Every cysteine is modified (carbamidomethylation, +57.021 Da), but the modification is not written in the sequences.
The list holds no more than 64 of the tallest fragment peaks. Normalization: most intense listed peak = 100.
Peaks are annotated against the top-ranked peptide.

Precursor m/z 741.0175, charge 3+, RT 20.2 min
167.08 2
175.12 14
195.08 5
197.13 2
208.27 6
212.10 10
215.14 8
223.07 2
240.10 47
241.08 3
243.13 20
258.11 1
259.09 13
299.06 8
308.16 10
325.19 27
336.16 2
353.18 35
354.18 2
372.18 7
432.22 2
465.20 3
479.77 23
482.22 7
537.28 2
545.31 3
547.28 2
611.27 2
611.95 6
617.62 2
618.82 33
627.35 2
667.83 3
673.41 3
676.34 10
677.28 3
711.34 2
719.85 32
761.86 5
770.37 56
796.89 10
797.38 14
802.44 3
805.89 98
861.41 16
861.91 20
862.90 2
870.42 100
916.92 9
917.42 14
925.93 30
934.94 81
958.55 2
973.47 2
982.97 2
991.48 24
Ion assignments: 175.12 is y1; 432.22 is y3; 545.31 is y4; 673.41 is y5; 802.44 is y6; 958.55 is y7; 479.77 is y7++; 537.28 is y8++; 618.82 is y9++; 676.34 is y10++; 719.85 is y11++; 770.37 is y12++; 805.89 is y13++; 870.42 is y14++; 934.94 is y15++; 991.48 is y16++; 240.10 is b2; 353.18 is b3; 482.22 is b4; 611.27 is b5; 711.34 is y11-NH3++; 761.86 is y12-NH3++; 796.89 is y13-H2O++; 797.38 is y13-NH3++; 861.41 is y14-H2O++; 925.93 is y15-H2O++; 982.97 is y16-NH3++; 223.07 is b2-NH3; 336.16 is b3-NH3; 465.20 is b4-NH3; 212.10 is a2; 325.19 is a3; 215.14 is int(IE-CO); 241.08 is int(EE-H2O); 243.13 is int(IE); 258.11 is int(QE); 259.09 is int(EE); 372.18 is int(IEE); 861.91 is y14-H2O++ isotope
Likeliest peptide: [Gln->pyro-Glu]-QQIEEATSDYDREKLQER (prob. 0.99)
PTMs: cyclisation to pyroglutamate on the N-terminus
Theoretical neutral mass: 2220.0295 Da
Share of listed intensity explained: 91%
Bond coverage: 15 of 17
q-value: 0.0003
Neutral mass: 2220.031 Da

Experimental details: Proteolysis was carried out with trypsin. Instrument: Q Exactive (fragmentation by HCD).